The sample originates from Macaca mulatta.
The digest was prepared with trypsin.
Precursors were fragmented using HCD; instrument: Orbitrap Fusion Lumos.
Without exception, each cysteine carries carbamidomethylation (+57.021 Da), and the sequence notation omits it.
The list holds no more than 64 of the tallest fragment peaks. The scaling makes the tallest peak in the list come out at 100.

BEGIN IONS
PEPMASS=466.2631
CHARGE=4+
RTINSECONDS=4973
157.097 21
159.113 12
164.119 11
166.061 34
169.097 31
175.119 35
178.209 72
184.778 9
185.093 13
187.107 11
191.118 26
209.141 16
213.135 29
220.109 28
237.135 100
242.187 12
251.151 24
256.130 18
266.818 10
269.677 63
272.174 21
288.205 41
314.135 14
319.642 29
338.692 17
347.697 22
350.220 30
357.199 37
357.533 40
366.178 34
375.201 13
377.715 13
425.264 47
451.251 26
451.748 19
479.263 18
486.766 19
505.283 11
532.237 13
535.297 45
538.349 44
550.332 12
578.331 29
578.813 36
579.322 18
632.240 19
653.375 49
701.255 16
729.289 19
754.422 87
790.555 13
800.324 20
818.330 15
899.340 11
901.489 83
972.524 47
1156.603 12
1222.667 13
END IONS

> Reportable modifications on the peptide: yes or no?
No modification to report.

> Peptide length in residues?
The peptide is 16 residues long.

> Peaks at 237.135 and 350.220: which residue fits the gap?
A gap of 113.085 fits leucine or isoleucine (L/I), residue mass 113.084.

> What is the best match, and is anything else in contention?
VHLDIKSPAFTDLHLR
Estimated probability: 0.99

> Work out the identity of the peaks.
157.097 internal SP-CO | 169.097 internal PA | 175.119 y1 | 185.093 internal SP | 209.141 a2 | 213.135 y3(2+) | 237.135 b2 | 242.187 internal IK | 251.151 internal HL | 256.130 internal SPA | 269.677 y4(2+) | 288.205 y2 | 350.220 b3 | 357.199 y9(3+) | 357.533 y9(3+)+i | 366.178 internal HLD | 377.715 y6(2+) | 425.264 y3 | 451.251 y7(2+) | 479.263 internal HLDI | 486.766 y8(2+) | 535.297 y9(2+) | 538.349 y4 | 550.332 a5 | 578.331 b5 | 578.813 y10(2+) | 653.375 y5 | 754.422 y6 | 901.489 y7 | 972.524 y8 | 1156.603 y10